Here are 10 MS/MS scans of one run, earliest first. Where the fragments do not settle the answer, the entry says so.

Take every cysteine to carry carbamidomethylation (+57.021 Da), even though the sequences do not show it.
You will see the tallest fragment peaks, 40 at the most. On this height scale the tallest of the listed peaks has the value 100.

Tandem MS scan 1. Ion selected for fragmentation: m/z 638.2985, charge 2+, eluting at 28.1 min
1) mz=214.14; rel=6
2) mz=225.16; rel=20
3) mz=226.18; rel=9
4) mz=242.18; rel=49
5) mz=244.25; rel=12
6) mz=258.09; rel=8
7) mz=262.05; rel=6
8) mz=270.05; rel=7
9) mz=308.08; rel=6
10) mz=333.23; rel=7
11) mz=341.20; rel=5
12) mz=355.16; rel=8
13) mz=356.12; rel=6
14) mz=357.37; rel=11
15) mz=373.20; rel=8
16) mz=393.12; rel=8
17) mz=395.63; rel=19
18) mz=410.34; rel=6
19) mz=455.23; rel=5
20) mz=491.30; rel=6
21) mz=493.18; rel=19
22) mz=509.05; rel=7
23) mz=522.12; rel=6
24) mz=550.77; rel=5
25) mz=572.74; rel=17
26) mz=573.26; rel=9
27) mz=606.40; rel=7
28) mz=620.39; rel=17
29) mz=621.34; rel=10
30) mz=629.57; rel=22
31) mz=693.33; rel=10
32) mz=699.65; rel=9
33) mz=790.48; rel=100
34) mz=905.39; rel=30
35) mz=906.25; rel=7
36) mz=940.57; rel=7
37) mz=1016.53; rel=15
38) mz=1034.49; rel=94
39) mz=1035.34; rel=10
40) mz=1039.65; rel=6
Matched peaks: y3 333.23; y4 493.18; y5 606.40; y6 693.33; y7 790.48; y7^2 395.63; y8 905.39; y9 1034.49; b2 242.18; y2-H2O 258.09; y9-H2O 1016.53; y10-H2O^2 572.74; b2-NH3 225.16; a2 214.14; precursor-H2O^2 629.57; y8 M+1 906.25; y9 M+1 1035.34
Plausible peptides: {"IQEDPSLCGEK": "high"}

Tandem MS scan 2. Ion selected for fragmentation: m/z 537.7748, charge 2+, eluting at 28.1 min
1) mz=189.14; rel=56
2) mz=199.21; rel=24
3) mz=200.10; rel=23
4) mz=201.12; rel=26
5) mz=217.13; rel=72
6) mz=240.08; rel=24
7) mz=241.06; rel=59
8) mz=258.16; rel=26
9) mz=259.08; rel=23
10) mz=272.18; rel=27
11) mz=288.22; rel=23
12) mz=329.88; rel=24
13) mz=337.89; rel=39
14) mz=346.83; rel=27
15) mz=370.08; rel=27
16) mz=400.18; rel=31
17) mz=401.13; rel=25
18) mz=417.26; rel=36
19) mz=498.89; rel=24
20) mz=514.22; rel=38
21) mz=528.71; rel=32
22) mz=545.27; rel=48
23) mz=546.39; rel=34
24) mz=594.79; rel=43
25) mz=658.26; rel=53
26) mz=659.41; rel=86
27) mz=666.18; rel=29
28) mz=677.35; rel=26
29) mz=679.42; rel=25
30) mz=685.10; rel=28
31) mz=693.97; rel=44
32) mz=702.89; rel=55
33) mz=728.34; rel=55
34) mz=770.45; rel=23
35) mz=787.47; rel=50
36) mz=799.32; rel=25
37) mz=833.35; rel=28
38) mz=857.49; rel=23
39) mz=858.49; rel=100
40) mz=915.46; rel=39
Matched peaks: y4 545.27; y5^2 329.88; y6 787.47; y7 858.49; b2 217.13; b2-H2O 199.21; a2 189.14; y2 or b3 288.22; y3 or b4 417.26; y5 or b6 658.26; y6-NH3 or b7-NH3 770.45; precursor-H2O^2 528.71
Plausible peptides: {"SEAQ[+0.9840]LQEIR": "low", "SEAQLQ[+0.9840]EIR": "low"}
The peaks do not settle the modification site.

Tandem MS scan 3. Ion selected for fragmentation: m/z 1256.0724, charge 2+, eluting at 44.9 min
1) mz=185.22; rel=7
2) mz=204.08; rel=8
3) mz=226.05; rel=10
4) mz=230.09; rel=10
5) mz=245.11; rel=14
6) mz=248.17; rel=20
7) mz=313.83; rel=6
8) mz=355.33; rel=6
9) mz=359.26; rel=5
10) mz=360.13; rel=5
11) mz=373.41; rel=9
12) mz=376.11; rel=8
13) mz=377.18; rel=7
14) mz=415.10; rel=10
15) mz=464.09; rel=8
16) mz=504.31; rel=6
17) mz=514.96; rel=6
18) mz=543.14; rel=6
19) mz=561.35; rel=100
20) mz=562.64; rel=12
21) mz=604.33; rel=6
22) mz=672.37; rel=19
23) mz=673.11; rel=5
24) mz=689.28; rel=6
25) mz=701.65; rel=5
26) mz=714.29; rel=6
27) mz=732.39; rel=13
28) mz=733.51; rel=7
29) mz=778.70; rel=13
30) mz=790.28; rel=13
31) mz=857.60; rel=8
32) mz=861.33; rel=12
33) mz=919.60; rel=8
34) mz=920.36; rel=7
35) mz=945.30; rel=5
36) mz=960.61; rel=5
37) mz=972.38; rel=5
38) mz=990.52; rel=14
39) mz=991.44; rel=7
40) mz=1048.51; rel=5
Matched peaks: y2 248.17; y4 464.09; y5 561.35; y6 689.28; y7 790.28; y8 919.60; y9 1048.51; b2 226.05; b3 373.41; b4 504.31; b6 732.39; b7 861.33; b8 990.52; y2-H2O 230.09; y3-H2O 359.26; y3-NH3 360.13; y5-H2O 543.14; y6-NH3 672.37; b3-H2O 355.33; b6-H2O 714.29; b8-H2O 972.38; b6 M+1 733.51; b8 M+1 991.44
Plausible peptides: {"KPFMLDEEGDAQTEETQPSETK isolated at M+1": "high"}

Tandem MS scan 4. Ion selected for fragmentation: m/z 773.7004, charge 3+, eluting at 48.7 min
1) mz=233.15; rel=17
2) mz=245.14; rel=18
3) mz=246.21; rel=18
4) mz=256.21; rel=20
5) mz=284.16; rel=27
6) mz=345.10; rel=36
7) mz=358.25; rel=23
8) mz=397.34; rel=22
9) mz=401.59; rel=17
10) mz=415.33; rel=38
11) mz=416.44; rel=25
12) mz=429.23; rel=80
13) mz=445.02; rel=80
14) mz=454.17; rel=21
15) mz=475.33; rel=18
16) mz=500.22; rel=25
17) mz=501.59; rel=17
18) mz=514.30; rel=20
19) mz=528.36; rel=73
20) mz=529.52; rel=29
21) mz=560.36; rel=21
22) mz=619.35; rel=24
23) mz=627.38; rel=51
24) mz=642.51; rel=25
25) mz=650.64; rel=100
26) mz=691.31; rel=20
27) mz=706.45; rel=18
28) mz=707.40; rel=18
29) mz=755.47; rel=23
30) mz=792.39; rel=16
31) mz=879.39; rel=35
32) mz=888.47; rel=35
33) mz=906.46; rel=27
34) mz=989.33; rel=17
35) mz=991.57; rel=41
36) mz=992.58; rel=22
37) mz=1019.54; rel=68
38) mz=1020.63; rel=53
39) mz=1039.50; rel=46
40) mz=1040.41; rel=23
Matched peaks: y4 475.33; y6 691.31; y7 792.39; y8 879.39; y9 1039.50; y11^2 650.64; b5 619.35; b6 706.45; b8 906.46; b9 1019.54; b8-H2O 888.47; a9 991.57; b9 M+1 1020.63; y9 M+1 1040.41
Plausible peptides: {"RHPLDSISLPYCSTSEGENR isolated at M+1": "fairly high"}

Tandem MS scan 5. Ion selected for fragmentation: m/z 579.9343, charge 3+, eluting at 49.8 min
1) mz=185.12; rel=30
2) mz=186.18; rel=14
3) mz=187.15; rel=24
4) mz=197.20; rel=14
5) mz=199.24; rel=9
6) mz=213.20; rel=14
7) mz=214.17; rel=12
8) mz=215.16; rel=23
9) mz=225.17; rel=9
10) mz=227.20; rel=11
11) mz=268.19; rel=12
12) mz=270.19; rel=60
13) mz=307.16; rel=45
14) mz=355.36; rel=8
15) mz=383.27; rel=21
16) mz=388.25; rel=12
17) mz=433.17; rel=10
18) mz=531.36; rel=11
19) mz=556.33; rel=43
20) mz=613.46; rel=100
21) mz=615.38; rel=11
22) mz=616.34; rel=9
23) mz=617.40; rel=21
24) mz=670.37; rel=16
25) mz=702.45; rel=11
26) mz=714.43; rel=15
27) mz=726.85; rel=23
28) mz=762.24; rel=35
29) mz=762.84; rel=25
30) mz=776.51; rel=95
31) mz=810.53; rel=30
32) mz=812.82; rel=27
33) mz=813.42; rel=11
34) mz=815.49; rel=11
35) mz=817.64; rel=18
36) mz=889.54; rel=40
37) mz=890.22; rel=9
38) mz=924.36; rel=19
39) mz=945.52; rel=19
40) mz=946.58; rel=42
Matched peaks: y2 307.16; y7 810.53; y8 924.36; y9^2 531.36; y11^2 670.37; y12^2 726.85; y13^2 762.24; y14^2 812.82; b2 215.16; b2-H2O 197.20; b3-H2O 268.19; a2 187.15
Plausible peptides: {"LTALDYHNPSGFN[+0.9840]CK": "fairly high"}

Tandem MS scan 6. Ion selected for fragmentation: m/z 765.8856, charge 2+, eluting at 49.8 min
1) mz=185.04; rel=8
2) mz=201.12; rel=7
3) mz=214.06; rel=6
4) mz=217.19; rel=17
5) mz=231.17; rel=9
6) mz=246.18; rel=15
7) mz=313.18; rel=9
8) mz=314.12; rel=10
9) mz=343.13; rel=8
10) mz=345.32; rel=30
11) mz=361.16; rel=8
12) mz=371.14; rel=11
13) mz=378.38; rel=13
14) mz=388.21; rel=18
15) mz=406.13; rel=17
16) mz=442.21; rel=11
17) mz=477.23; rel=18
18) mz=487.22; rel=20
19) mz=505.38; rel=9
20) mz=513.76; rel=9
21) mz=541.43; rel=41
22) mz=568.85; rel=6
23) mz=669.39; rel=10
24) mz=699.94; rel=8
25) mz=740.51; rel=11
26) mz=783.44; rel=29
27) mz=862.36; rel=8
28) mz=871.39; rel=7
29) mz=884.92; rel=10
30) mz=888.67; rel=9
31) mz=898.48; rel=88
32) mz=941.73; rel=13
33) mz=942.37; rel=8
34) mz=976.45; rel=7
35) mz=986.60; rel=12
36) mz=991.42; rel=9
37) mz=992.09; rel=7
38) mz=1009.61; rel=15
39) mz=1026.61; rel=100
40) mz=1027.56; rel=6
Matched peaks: y3 345.32; y5 541.43; y6 669.39; y7 783.44; y8 898.48; y9 1026.61; y9^2 513.76; b5 406.13; b6 505.38; b9 862.36; y9-NH3 1009.61; b5-H2O 388.21; b6-H2O 487.22; a4 231.17; a6 477.23; y9 M+1 1027.56
Plausible peptides: {"GGGSFVQN[+0.9840]NQPVGLR": "fairly high", "GGGSFVQNN[+0.9840]QPVGLR": "very low"}
The peaks do not settle the modification site.

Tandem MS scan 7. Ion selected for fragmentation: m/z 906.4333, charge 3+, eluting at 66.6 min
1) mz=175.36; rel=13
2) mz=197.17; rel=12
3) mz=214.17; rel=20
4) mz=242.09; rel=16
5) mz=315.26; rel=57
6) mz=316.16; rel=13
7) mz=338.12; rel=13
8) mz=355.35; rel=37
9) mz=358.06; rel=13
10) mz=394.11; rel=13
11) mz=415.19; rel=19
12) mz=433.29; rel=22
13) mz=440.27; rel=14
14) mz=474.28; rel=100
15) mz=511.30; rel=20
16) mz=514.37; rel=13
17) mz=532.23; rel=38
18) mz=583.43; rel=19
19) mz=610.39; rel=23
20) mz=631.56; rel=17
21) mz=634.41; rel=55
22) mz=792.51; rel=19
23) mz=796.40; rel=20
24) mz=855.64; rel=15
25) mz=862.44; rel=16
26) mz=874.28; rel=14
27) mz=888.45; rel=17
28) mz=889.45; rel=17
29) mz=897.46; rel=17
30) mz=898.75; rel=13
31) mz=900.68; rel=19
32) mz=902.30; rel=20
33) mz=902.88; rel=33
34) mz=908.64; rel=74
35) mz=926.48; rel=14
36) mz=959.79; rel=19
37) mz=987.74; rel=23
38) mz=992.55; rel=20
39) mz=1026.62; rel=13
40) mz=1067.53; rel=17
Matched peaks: y3 440.27; y4 511.30; y5 610.39; y7 796.40; y9 1026.62; y17^2 874.28; y18^2 902.88; y20^2 987.74; b2 242.09; b5 583.43; a2 214.17; b3 or y6^2 355.35; y21^2 or b10-H2O 1067.53
Plausible peptides: {"QLLLDCGLGN[+0.9840]GSSTESGTESVVAQHR isolated at M+1": "fairly high"}

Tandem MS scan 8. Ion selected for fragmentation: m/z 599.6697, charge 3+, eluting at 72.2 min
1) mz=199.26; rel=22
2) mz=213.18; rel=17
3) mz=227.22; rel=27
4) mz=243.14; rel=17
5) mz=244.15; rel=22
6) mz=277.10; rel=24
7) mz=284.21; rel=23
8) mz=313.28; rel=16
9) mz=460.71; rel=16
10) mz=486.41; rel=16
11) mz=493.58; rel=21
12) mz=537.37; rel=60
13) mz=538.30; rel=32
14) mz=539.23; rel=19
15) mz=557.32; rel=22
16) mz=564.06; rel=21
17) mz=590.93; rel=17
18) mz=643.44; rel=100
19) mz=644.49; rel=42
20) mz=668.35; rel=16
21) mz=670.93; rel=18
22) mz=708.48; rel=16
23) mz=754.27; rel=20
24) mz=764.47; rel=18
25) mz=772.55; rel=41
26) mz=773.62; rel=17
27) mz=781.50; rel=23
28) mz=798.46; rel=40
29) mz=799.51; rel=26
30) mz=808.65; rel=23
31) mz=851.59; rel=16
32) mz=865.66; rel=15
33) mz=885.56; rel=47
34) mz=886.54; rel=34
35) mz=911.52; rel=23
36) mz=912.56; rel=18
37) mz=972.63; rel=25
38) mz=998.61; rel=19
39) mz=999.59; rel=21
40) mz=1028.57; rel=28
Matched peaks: y6 643.44; y7 772.55; y8 885.56; y9 998.61; y10^2 564.06; b5 486.41; b6 557.32; b8 798.46; b9 911.52; y3-H2O 313.28; y6 M+1 644.49; y7 M+1 773.62; b8 M+1 799.51
Plausible peptides: {"TAGQQALQILEPSQALK isolated at M+1": "fairly high"}

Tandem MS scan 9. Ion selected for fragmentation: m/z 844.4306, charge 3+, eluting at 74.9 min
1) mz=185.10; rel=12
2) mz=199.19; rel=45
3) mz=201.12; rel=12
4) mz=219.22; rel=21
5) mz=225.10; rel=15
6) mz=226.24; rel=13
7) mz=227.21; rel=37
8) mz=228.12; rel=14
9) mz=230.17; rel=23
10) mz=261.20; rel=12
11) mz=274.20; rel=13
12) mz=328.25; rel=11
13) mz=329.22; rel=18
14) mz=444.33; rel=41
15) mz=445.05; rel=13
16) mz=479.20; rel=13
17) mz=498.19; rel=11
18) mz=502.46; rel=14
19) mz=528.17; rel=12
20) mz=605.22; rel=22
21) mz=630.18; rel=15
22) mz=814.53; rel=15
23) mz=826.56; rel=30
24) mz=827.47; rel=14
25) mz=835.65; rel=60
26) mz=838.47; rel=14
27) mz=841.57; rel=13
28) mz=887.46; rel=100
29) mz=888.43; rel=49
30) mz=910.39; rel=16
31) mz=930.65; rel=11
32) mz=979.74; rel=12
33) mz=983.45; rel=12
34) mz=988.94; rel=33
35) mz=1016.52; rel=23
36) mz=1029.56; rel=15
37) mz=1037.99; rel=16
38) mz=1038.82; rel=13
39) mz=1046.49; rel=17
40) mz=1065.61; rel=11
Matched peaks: y2 274.20; y4 502.46; y7 887.46; y7^2 444.33; y8 1016.52; y16^2 988.94; y17^2 1037.99; b2 227.21; b3 328.25; y14-H2O^2 841.57; b7-NH3 814.53; a2 199.19; y15^3 or b11-H2O^2 605.22; precursor-H2O^3 838.47; y7 M+1 888.43
Plausible peptides: {"LLTQVYLSHTAWTEPCQVEVR isolated at M+1": "high"}

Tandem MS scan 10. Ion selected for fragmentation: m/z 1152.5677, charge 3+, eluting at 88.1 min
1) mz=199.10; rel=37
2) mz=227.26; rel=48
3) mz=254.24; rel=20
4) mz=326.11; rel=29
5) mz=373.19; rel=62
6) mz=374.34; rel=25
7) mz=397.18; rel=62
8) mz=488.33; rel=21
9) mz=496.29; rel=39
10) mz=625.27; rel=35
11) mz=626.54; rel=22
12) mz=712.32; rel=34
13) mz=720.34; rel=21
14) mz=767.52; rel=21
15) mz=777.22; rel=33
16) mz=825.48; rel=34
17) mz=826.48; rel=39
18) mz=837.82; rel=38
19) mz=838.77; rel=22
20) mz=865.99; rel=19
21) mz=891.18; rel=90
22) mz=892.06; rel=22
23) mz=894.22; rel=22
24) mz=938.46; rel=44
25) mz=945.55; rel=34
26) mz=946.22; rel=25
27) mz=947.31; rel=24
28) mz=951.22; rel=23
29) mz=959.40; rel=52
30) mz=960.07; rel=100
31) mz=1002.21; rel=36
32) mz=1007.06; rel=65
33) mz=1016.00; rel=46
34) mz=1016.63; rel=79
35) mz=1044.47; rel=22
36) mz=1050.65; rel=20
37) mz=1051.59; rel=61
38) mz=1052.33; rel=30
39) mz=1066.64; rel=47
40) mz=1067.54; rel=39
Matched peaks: y5 712.32; y6 825.48; y7 938.46; y8 1066.64; b3 326.11; b4 397.18; b4^2 199.10; b5 496.29; b6 625.27; b15^2 826.48; b16^2 891.18; b17^2 959.40; b19^2 1051.59; y18-H2O^2 1050.65; b7-H2O 720.34; b18-H2O^2 or y17-H2O^2 1007.06; y17^2 or b18^2 1016.00; y8 M+1 1067.54
Plausible peptides: {"STHAVELACRDPSQVEHLASSLQLITECFR isolated at M+1": "fairly high"}

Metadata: Biological source: Mus musculus. The enzyme used for digestion was trypsin. The fragmentation method was HCD, and the measurements were made on Orbitrap Eclipse. Fragment tolerance: 0.5 m/z.